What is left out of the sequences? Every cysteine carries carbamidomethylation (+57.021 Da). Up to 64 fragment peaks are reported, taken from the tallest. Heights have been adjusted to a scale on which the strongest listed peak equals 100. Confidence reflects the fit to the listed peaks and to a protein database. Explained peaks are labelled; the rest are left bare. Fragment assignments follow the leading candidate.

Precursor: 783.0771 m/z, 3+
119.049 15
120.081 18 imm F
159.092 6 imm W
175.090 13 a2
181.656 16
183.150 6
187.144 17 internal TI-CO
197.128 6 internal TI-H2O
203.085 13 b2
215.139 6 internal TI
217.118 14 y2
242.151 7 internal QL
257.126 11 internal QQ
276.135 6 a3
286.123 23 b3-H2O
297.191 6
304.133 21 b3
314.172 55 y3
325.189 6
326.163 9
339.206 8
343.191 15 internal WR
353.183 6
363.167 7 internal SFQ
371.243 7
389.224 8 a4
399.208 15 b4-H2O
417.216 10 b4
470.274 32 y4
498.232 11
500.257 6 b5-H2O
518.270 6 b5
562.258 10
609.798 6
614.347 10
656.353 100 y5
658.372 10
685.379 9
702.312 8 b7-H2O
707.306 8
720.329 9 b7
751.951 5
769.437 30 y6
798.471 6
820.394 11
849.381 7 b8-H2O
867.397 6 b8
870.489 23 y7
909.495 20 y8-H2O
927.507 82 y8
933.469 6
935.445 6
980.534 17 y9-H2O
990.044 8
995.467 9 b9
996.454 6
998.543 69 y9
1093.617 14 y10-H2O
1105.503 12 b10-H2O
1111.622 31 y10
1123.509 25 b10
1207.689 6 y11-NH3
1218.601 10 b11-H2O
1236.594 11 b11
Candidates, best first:
  MATITDSFQQLLAGTLWRPPT 99%
Mods: none
Elemental formula: C106H167N27O31S
Theoretical neutral mass: 2346.2042 Da
Mass error: +2.2 ppm
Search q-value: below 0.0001
Taxon: Mycobacterium tuberculosis
Observed mass: 2346.209 Da
Order taken from the database: M1-A2, D6-S7, P20-T21

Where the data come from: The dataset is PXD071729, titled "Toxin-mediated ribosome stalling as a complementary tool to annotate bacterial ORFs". The sample material stems from Mycobacterium tuberculosis H37Rv. Proteins were subjected to digestion with trypsin. Instrument = Orbitrap Eclipse.